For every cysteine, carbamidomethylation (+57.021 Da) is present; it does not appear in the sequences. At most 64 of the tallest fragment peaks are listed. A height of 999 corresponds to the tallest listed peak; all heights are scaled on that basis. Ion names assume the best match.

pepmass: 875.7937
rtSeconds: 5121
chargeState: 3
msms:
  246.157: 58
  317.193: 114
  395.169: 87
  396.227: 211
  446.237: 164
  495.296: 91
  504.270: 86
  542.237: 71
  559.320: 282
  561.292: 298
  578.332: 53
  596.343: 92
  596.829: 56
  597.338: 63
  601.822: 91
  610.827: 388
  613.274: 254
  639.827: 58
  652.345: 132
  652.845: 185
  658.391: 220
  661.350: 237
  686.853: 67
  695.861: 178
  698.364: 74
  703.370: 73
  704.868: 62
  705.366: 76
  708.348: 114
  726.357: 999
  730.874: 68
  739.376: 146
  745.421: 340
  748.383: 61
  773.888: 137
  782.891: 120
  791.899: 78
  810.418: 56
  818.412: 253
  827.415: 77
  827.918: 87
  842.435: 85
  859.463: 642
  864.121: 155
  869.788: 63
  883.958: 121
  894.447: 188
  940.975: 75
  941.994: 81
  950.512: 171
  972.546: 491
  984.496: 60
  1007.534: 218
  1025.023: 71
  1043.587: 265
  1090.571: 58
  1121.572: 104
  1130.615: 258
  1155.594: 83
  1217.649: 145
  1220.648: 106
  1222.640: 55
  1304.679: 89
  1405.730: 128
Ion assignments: 246.157 is y(2) +AR, 317.193 is y(3) +A, 446.237 is y(4) +E, 559.320 is y(5) +L, 658.391 is y(6) +V, 745.421 is y(7) +S, 859.463 is y(8) +N, 972.546 is y(9) +I, 1043.587 is y(10) +A, 1130.615 is y(11) +S, 1217.649 is y(12) +S, 1304.679 is y(13) +S, 652.845 is y(13)²⁺, 1405.730 is y(14) +T, 703.370 is y(14)²⁺, 950.512 is y(19)²⁺, 395.169 is b(3) +EHQ, 542.237 is b(4) +F, 613.274 is b(5) +A, 726.357 is b(6) +I, 894.447 is b(8) +PA, 1007.534 is b(9) +I, 504.270 is b(9)²⁺, 1121.572 is b(10) +N, 561.292 is b(10)²⁺, 1220.648 is b(11) +V, 610.827 is b(11)²⁺, 661.350 is b(12)²⁺ +T, 704.868 is b(13)²⁺ +S, 748.383 is b(14)²⁺ +S, 791.899 is b(15)²⁺ +S, 827.415 is b(16)²⁺ +A, 883.958 is b(17)²⁺ +I, 940.975 is b(18)²⁺ +N, 984.496 is b(19)²⁺ +S, 1090.571 is b(21)²⁺ +VL, 842.435 is y(8)-NH3, 941.994 is y(19)-NH3²⁺, 708.348 is b(6)-H2O, 601.822 is b(11)-H2O²⁺, 652.345 is b(12)-H2O²⁺, 695.861 is b(13)-H2O²⁺, 739.376 is b(14)-H2O²⁺, 782.891 is b(15)-H2O²⁺, 818.412 is b(16)-H2O²⁺, 1025.023 is b(20)-H2O²⁺, 698.364 is a(6), 869.788 is parent-H2O³⁺, 396.227 is internal PAIN, 495.296 is internal PAINV, 596.343 is internal PAINVT, 705.366 is b(13)²⁺+i, 827.918 is b(16)²⁺+i
Best hit: EHQFAIPAINVTSSSAINSVLEAAR
Conf.: 95%
Modifications: none
Molecular formula: C114H185N33O38
Calculated monoisotopic mass: 2624.3558 Da
Mass error: +1.3 ppm
Explained intensity: 92%
Cleavages seen: 20 of 24
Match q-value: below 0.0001
Residues the ladder does not order: E1-Q3, P7-A8, A24-R25

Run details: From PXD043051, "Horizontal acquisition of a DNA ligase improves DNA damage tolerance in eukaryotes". The biological source of the sample is Adineta vaga. Sample conditions: material: whole animal soluble protein extract. Protease for the digest: trypsin. Spectra were acquired on timsTOF Pro.